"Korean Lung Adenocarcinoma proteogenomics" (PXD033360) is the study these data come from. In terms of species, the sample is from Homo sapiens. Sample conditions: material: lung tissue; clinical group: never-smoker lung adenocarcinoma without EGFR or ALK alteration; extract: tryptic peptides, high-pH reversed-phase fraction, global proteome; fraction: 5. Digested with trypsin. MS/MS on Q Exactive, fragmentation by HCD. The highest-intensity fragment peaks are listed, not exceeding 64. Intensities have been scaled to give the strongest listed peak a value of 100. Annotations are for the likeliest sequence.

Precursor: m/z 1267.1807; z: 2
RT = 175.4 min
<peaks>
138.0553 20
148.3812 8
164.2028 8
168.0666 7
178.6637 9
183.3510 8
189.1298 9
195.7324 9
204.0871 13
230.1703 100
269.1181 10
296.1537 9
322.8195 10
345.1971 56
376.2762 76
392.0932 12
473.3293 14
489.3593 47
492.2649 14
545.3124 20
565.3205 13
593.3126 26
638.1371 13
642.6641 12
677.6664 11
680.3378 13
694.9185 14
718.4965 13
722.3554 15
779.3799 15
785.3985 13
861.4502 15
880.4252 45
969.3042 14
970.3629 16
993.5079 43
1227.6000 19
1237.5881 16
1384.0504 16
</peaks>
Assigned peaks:
- 376.2762: y1
- 489.3593: y2
- 345.1971: b1
- 492.2649: b2
- 593.3126: b3
- 722.3554: b4
- 779.3799: b5
- 880.4252: b6
- 993.5079: b7
- 1227.6000: b9
- 565.3205: a3
- 230.1703: cleaved tag
Shortlist: {"[TMT6plex]-DFTEGTLFSVNQEFSLIK[TMT6plex]": "99%"}
Modifications: a TMT 6/10/11-plex tag on the N-terminus and a TMT 6/10/11-plex tag on K18 | Elemental formula: C111[13C]8H183N23[15N]2O35 | Theoretical neutral mass: 2532.3518 Da | Precursor mass error: -1.9 ppm | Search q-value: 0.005 | Source protein: Cullin-5 (CUL5, Q93034) | Location: 659-676